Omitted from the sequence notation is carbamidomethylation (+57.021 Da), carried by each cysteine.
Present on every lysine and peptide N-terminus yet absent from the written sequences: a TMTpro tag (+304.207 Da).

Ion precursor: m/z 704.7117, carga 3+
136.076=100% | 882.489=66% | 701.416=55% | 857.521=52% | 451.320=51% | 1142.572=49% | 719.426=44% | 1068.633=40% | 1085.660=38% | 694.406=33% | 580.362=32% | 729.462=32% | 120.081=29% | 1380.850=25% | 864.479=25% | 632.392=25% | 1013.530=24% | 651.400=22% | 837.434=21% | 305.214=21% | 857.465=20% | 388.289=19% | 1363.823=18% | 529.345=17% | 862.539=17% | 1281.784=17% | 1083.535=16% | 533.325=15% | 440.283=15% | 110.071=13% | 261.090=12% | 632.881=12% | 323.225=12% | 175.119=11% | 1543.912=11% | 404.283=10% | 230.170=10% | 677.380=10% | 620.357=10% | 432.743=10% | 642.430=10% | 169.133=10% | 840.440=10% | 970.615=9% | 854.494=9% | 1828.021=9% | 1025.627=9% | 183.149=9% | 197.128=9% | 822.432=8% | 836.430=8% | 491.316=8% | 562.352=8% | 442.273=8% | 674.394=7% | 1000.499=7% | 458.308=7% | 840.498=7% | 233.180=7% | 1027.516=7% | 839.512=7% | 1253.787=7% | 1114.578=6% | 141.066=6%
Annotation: y1 +K 451.32 | y2 +E 580.36 | y3 +N 694.41 | y4 +Y 857.47 | b1 +V 404.28 | b2 +E 533.33 | b3 +V 632.39 | b4 +S 719.43 | b5 +Y 882.49 | b6 +M 1013.53 | b7 +E 1142.57 | y2-18 562.35 | y3-17 677.38 | y4-17 840.44 | b4-18 701.42 | b5-18 864.48 | a5 854.49 | a7 1114.58 | internal ME 261.09 | imm Y 136.08 | whole tag 305.21
Assignment: VEVSYMEIYNEK [99%]
Modified residues: only the fixed ones; Calculated mass: 2111.1106 Da; Bonds covered: 11 of 11; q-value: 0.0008; Observed mass: 2111.113 Da; Residues whose order the peaks leave open: none

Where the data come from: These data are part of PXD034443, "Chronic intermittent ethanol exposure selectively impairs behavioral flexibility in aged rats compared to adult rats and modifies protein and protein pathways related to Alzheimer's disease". Organism(s): Rattus norvegicus. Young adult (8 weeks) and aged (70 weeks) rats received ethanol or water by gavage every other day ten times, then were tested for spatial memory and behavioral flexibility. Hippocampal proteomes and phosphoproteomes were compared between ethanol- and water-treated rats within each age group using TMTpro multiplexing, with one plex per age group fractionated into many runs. The proteins underwent trypsin digestion. Note that the instrument was Q Exactive HF.